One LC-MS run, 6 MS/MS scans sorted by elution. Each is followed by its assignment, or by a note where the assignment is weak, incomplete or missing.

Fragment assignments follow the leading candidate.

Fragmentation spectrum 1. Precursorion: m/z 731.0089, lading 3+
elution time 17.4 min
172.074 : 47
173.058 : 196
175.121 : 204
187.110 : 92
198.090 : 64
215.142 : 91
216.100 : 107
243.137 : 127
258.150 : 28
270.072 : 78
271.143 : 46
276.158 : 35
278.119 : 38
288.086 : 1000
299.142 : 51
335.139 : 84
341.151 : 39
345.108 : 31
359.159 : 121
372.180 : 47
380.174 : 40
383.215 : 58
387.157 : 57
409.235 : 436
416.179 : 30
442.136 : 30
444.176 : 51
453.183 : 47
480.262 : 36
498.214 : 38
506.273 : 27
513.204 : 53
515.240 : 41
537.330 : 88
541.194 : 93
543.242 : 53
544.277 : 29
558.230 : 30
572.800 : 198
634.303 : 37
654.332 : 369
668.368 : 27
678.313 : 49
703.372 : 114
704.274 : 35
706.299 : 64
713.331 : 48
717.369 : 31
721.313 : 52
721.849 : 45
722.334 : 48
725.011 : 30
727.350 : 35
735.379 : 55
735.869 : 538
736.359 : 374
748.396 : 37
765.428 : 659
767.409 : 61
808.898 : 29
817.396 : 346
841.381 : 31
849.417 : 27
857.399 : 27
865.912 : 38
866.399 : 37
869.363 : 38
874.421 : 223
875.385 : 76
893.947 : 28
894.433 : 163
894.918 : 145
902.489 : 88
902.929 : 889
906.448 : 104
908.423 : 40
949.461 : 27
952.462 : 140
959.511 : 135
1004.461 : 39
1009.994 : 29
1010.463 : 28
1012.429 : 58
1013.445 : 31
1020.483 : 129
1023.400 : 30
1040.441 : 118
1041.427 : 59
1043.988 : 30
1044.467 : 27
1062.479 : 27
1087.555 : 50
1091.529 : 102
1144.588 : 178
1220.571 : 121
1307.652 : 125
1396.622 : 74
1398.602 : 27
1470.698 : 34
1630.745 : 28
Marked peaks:
175.12 y1 +R
409.24 y3 +PH
537.33 y4 +K
668.37 y5 +M
765.43 y6 +P
383.22 y6^2
902.49 y7 +H
959.51 y8 +G
480.26 y8^2
1087.56 y9 +Q
1144.59 y10 +G
572.80 y10^2
1307.65 y11 +Y
654.33 y11^2
1470.70 y12 +Y
735.87 y12^2
817.40 y13^2 +Y
874.42 y14^2 +N
902.93 y15^2 +G
952.46 y16^2 +V
1009.99 y17^2 +D
173.06 b2 +DG
288.09 b3 +D
387.16 b4 +V
444.18 b5 +G
558.23 b6 +N
748.40 y6-NH3
727.35 y12-NH3^2
865.91 y14-NH3^2
270.07 b3-H2O
541.19 b6-NH3
359.16 a4
416.18 a5
725.01 precursor-H2O^3
172.07 GN internal
271.14 VGN internal
278.12 NY internal
335.14 GNY internal
380.17 GQGH internal
Potential peptides:
- DGDVGNYYYGQGHPMKPHR - confident, 99%
Theoretical neutral mass: 2189.9701 Da; Matched intensity: 65%; Specificity: one end was not made by the enzyme; Order not shown by the fragments: D1-G2, P17-H18

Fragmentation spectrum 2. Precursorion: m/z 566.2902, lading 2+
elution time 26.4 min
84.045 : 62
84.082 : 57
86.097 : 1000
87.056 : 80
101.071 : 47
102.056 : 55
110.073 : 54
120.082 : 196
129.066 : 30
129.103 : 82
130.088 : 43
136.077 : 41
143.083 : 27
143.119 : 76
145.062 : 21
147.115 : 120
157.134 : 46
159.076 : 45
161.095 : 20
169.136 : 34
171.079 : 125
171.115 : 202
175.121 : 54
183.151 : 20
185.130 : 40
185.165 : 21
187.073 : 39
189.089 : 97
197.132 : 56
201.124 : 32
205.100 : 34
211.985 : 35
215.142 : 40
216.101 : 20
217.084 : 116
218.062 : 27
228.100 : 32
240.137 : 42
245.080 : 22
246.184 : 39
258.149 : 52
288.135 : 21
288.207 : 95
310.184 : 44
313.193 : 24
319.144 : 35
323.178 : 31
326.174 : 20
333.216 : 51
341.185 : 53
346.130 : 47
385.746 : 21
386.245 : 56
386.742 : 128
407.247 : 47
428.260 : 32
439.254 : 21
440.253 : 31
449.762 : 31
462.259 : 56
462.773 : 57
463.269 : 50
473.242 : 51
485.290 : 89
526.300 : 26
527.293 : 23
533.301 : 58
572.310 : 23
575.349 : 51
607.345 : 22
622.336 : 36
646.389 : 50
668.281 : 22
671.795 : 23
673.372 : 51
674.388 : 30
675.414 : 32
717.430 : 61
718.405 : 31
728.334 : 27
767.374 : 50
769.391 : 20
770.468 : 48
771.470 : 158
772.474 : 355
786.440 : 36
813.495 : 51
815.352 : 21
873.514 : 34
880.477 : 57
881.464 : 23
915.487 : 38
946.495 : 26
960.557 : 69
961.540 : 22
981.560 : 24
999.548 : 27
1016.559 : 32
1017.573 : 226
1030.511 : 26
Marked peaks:
147.12 y1 +K
473.24 y3 +YY
572.31 y4 +V
786.44 y6 +IT
915.49 y7 +E
1030.51 y8 +D
217.08 b2 +TD
346.13 b3 +E
129.10 y1-H2O
130.09 y1-NH3
189.09 a2
84.05 imm(E-H2O)
84.08 imm(K-NH3)
86.10 imm(L/I)
102.06 imm(E)
136.08 imm(Y)
Potential peptides:
- TDEITVYYK - likely, 75%

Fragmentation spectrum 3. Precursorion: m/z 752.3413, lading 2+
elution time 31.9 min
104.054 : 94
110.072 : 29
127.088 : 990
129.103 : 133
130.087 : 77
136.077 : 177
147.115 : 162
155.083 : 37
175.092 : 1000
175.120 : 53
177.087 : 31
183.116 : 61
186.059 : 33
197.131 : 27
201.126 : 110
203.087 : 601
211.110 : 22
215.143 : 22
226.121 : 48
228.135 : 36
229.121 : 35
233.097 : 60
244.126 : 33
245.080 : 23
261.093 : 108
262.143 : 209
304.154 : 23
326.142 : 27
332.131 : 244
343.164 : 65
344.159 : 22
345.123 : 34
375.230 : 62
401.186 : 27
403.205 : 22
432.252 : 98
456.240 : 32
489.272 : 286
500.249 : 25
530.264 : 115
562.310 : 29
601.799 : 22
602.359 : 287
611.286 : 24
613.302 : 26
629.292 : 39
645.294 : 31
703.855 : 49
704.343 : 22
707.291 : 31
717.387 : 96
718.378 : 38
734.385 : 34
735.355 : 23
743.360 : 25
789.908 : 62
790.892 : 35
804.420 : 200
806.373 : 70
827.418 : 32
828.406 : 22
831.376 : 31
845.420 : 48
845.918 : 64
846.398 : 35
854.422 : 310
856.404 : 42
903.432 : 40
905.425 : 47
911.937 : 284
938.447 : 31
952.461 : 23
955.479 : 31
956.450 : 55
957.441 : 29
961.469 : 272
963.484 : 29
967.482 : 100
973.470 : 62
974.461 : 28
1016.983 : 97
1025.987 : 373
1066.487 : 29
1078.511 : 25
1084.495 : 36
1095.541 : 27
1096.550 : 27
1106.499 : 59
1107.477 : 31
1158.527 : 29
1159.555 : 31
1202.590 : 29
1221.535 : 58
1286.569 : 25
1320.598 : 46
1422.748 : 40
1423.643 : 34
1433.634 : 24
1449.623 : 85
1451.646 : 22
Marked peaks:
175.12 y1 +R
530.26 y4 +PEE
645.29 y5 +D
973.47 y8 +NTI
1159.56 y9 +W
345.12 b3 +C(+57.02)PS
956.45 y8-NH3
Potential peptides:
- C(+57.02)PSWNTIDPEER - unlikely, 30%

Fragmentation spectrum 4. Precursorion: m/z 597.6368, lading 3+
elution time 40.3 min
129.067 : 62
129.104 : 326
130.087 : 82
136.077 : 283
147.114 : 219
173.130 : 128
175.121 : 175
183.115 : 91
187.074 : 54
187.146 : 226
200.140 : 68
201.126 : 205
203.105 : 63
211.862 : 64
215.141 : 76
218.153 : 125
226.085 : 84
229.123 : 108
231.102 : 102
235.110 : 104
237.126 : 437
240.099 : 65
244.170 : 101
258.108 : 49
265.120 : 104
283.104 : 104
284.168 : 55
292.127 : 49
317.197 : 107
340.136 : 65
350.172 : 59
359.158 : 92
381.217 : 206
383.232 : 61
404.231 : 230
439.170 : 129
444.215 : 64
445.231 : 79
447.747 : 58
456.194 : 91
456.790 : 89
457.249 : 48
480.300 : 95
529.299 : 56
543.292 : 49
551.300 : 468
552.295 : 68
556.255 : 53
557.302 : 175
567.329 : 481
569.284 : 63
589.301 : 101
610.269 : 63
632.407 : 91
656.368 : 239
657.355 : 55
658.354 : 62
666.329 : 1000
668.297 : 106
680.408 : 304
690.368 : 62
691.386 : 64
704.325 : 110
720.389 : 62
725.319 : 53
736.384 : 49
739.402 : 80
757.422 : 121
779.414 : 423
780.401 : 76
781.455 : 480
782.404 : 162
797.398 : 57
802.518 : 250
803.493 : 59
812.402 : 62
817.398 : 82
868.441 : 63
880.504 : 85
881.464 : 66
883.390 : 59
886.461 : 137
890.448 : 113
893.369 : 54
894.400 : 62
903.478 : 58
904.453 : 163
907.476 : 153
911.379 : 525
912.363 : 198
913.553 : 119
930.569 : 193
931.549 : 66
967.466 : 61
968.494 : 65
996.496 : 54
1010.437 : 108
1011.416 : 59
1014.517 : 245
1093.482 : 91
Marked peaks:
147.11 y1 +K
218.15 y2 +A
381.22 y3 +Y
567.33 y5 +SV
284.17 y5^2
680.41 y6 +I
781.46 y7 +T
880.50 y8 +V
439.17 b3 +DWH
668.30 b5 +QT
725.32 b6 +G
911.38 b8 +GE
456.19 b8^2
1010.44 b9 +V
556.26 b10^2 +T
129.10 y1-H2O
130.09 y1-NH3
200.14 y2-H2O
201.13 y2-NH3
736.38 y14-H2O^2
893.37 b8-H2O
1093.48 b10-H2O
350.17 SVY internal
136.08 imm(Y)
Potential peptides:
- DWHQTGGEVTISVYAK - probable, 90%
Theoretical neutral mass: 1789.8635 Da; Matched intensity: 31%; Specificity: one end was not made by the enzyme; Order not shown by the fragments: D1-H3, Q4-T5, G7-E8, S12-V13

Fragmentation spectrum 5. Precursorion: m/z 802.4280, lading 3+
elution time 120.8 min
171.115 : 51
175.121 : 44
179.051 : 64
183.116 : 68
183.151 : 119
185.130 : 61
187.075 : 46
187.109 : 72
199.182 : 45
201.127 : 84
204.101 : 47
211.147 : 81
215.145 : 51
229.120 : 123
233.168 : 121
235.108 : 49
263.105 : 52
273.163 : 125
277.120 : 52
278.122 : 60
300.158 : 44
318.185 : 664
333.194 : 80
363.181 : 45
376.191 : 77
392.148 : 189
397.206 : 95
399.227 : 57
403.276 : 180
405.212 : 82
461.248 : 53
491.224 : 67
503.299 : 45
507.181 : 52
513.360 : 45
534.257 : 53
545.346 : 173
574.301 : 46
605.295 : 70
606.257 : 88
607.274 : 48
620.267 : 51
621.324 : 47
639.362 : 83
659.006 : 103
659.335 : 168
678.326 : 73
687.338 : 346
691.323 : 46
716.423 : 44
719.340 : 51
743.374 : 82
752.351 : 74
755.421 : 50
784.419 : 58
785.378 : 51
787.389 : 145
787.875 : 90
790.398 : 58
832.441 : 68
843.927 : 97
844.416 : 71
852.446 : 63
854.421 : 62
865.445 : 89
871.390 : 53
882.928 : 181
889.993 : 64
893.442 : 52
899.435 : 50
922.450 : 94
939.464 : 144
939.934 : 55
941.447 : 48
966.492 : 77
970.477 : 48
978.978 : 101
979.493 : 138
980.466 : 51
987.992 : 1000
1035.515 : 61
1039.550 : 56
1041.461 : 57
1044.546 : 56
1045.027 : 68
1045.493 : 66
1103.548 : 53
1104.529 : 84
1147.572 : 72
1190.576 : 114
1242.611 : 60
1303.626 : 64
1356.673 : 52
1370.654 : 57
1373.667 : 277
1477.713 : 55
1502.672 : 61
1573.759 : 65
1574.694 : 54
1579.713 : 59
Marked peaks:
405.21 y4
534.26 y5 +E
605.30 y6 +A
752.35 y7 +F
865.45 y8 +L
966.49 y9 +T
1103.55 y10 +H
1190.58 y11 +S
1477.71 y14 +SSL
854.42 y16^2 +ET
882.93 y17^2 +G
939.46 y18^2 +L
987.99 y19^2 +P
171.12 b2 +IG
318.19 b3 +F
1044.55 b20^2
1373.67 y13-NH3
687.34 y13-NH3^2
978.98 y19-H2O^2
979.49 y19-NH3^2
1035.52 b20-H2O^2
300.16 LGE internal
Potential peptides:
- IGFIPLGETSSLSHTLFAESGNK - confident, 99%
Theoretical neutral mass: 2404.2274 Da; Matched intensity: 40%; Specificity: one end was not made by the enzyme; Order not shown by the fragments: I1-G2, E8-T9, S10-L12, G21-K23

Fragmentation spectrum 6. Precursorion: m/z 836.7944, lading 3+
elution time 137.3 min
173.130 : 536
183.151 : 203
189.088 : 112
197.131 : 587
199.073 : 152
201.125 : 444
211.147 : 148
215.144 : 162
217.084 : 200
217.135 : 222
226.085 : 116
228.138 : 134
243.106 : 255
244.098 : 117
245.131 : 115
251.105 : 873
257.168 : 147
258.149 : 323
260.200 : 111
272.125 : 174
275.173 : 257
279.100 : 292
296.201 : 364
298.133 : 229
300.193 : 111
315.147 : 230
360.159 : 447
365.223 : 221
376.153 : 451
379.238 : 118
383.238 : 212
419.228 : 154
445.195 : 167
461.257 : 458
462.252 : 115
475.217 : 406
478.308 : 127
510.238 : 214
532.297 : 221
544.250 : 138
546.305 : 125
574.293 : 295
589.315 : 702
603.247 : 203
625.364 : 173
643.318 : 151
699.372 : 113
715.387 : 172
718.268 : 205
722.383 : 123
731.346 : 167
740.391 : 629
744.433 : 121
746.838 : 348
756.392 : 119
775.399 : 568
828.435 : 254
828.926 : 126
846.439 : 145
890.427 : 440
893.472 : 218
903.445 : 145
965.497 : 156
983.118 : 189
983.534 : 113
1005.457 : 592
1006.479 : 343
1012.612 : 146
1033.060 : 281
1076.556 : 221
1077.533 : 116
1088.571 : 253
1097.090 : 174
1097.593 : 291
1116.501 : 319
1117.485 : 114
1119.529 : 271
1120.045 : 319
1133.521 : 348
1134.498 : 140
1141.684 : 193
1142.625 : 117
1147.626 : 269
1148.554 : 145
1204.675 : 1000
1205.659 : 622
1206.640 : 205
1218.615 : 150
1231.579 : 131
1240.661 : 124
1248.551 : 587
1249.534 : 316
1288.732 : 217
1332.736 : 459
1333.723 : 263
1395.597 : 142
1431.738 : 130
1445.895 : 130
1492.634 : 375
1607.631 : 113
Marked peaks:
893.47 y7
1204.68 y10 +PTL
1332.74 y11 +K
1033.06 y17^2
1097.09 y18^2 +Q
217.08 b2 +DT
546.31 y4-H2O
1088.57 y18-NH3^2
199.07 b2-H2O
189.09 a2
1097.59 y18^2+i
Potential peptides:
- DTVQTYNQLLKPTLSEIELFR - possible, 50%

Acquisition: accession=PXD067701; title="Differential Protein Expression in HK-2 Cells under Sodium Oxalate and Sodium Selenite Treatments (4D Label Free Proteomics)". The analysed material came from Homo sapiens. Experimental condition: strain: HK-2; material: cells. Digested with trypsin. The instrument in this experiment was Q Exactive; ions were fragmented by HCD.